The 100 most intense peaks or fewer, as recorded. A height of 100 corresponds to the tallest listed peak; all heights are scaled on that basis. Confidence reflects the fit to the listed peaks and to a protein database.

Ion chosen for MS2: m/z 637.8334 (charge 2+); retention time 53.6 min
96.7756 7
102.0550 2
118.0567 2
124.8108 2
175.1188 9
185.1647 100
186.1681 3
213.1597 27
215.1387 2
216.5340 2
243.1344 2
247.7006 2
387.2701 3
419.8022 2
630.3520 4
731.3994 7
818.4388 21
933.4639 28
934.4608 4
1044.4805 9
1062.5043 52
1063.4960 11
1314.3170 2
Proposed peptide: VIEDSTNEVIR [99%]
PTMs: none
Molecular formula: C53H91N15O21
Calculated mass: 1273.6514 Da
Error: +0.7 ppm
Backbone bonds with an ion: 7 of 10
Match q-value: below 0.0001
Protein's organism: Bacillus subtilis
Order not shown by the fragments: V1-I2, N7-E8, V9-I10
Ion assignments:
175.1188  y1
387.2701  y3
630.3520  y5
731.3994  y6
818.4388  y7
933.4639  y8
1062.5043  y9
213.1597  b2
185.1647  a2
215.1387  internal IE-CO
243.1344  internal IE
102.0550  E immonium
186.1681  a2+i
934.4608  y8+i

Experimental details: Organisms in this study: Escherichia coli and Bacillus subtilis subsp. subtilis 6051-HGW. Experimental condition: strain: ATCC 6051; material: cells; medium: Bacillus minimal medium with glucose; treatment: glucose-2-13C labeling; dose: 0% 13C2 glucose (natural abundance). The proteins were cleaved with trypsin. The mass spectrometer used was Q Exactive Plus, with HCD as the fragmentation method.